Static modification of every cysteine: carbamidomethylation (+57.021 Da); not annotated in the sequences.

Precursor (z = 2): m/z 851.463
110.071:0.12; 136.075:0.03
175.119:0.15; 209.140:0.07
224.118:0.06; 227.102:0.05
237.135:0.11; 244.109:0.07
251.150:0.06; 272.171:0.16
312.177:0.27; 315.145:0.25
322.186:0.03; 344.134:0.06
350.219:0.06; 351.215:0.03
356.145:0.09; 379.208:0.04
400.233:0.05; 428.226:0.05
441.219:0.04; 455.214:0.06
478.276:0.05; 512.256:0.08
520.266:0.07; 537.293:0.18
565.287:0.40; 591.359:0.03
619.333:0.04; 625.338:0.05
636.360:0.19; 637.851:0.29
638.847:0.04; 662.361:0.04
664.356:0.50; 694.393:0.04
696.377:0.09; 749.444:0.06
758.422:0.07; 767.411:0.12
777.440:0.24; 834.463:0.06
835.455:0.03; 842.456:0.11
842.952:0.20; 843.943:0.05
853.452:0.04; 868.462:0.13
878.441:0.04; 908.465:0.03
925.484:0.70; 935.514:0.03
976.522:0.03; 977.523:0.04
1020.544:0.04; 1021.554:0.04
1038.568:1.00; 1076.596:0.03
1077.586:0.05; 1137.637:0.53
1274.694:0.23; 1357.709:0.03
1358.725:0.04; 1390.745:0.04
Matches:
1. WGALHVLGTAALAEHR 99%
Monoisotopic mass: 1700.9111 Da
Annotated peaks: {"175.119": "y1 +R", "312.177": "y2 +H", "441.219": "y3 +E", "512.256": "y4 +A", "625.338": "y5 +L", "696.377": "y6 +A", "767.411": "y7 +A", "868.462": "y8 +T", "925.484": "y9 +G", "1038.568": "y10 +L", "1137.637": "y11 +V", "1274.694": "y12 +H", "637.851": "y12²⁺", "694.393": "y13²⁺ +L", "758.422": "y15²⁺ +GA", "244.109": "b2 +WG", "315.145": "b3 +A", "428.226": "b4 +L", "565.287": "b5 +H", "664.356": "b6 +V", "777.440": "b7 +L", "834.463": "b8 +G", "935.514": "b9 +T", "1077.586": "b11 +AA", "1390.745": "b14 +LAE", "908.465": "y9-NH3", "400.233": "a4", "537.293": "a5", "636.360": "a6", "749.444": "a7", "842.456": "p-H2O²⁺", "842.952": "p-NH3²⁺", "209.140": "int. HV-CO", "237.135": "int. HV", "251.150": "int. LH", "322.186": "int. ALH", "350.219": "int. LHV", "379.208": "int. GALH", "110.071": "H immonium"}

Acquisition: The biological source of the sample is Homo sapiens. The peptides come from proteins digested with trypsin. Fragmentation method: HCD.